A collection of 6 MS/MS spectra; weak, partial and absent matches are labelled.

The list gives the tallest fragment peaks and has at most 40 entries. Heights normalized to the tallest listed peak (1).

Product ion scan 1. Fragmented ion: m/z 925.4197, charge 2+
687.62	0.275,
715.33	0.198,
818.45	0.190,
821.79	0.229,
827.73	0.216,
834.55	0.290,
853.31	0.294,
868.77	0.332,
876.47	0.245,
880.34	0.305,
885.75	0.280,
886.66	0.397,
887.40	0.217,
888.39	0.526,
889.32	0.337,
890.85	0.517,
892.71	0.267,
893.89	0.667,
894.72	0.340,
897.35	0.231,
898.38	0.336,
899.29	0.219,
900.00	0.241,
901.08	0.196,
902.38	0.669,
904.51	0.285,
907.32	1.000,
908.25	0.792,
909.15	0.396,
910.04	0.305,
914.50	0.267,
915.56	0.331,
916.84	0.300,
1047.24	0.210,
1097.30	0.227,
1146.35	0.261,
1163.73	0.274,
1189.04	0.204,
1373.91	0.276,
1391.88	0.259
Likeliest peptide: no peptide assigned

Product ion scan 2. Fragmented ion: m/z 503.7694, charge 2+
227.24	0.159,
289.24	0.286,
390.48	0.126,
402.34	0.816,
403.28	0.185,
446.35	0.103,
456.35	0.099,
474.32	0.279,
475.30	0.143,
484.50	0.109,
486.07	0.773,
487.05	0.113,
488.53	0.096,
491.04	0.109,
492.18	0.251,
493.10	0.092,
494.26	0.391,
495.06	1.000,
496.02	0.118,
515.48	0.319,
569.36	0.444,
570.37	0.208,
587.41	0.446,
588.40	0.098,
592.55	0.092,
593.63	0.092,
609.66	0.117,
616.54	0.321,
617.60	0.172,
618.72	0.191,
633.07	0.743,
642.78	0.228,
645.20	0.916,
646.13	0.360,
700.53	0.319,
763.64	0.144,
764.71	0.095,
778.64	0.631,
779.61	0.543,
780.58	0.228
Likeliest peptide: ENFTLLNR
Confidence in the match: good
Next best: none found
Molecular formula: C44H71N13O14
Annotation:
- y2, 289.24
- y3, 402.34
- y4, 515.48
- y5, 616.54
- y6, 763.64
- b4, 492.18
- b2-NH3, 227.24
- b4-H2O, 474.32
- b5-H2O, 587.41
- precursor-H2O 2+, 495.06
- y3 isotope, 403.28
- b4 isotope, 493.10
- y5 isotope, 617.60

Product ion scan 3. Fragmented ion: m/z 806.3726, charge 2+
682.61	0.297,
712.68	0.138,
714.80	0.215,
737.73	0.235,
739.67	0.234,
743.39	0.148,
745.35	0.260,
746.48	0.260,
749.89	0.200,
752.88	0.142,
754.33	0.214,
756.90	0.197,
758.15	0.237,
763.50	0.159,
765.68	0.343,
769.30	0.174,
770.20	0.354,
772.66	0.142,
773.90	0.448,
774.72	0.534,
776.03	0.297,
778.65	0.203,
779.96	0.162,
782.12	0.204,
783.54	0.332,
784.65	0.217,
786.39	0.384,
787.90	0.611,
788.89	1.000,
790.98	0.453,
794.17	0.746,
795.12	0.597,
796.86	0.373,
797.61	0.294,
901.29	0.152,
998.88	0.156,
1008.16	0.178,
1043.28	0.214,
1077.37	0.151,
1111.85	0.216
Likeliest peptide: no peptide assigned

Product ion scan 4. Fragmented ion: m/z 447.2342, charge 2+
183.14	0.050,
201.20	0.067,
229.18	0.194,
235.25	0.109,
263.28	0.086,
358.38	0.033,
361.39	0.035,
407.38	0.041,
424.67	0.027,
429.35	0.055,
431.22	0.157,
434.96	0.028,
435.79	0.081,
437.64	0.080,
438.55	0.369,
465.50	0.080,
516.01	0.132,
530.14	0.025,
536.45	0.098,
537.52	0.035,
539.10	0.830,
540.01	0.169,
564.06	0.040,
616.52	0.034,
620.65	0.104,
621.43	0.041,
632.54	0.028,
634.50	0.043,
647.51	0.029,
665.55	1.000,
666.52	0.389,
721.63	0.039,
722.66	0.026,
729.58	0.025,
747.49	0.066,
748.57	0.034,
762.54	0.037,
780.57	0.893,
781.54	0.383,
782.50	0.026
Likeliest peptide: IDEEFIK
Confidence in the match: good
Next best: none found
Molecular formula: C41H64N8O14
Annotation:
- y3, 407.38
- y4, 536.45
- y5, 665.55
- y6, 780.57
- b2, 229.18
- b3, 358.38
- b5, 634.50
- b6, 747.49
- y5-H2O, 647.51
- y6-H2O, 762.54
- b5-H2O, 616.52
- b6-H2O, 729.58
- a2, 201.20
- precursor-H2O 2+, 438.55
- y4 isotope, 537.52
- y5 isotope, 666.52
- b6 isotope, 748.57
- y6 isotope, 781.54

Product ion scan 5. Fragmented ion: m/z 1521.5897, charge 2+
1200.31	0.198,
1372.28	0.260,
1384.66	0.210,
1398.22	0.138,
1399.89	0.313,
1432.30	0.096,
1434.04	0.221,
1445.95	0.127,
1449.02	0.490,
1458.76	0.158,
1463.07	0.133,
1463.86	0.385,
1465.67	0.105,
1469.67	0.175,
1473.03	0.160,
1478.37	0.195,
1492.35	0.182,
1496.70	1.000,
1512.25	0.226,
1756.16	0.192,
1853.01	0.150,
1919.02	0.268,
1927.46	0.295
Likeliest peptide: no confident match

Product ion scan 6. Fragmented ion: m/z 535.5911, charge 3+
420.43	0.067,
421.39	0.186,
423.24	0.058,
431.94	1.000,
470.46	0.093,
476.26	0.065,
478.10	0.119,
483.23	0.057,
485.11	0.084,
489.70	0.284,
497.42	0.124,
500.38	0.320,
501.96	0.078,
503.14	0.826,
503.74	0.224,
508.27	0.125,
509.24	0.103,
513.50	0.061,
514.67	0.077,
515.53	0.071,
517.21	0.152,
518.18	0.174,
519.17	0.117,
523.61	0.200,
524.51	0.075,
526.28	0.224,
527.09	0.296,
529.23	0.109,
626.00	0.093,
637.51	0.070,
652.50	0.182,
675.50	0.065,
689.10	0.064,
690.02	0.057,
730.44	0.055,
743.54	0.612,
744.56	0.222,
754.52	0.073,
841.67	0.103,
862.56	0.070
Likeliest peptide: LKEESGVPQEADM(+15.99)R
Confidence in the match: tentative
Next best: none found
Annotation:
- y4, 508.27
- y5, 637.51
- y7, 862.56
- y7 2+, 431.94
- b4, 500.38
- b7, 743.54
- b9 2+, 485.11
- b4-NH3, 483.23
- b7 isotope, 744.56

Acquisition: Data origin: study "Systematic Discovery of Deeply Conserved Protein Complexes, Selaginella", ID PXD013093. The sample comes from Selaginella moellendorffii. Enzyme: trypsin. Spectrometer: Orbitrap Fusion Lumos. Fragments were measured at unit resolution, so match them within 0.5 m/z.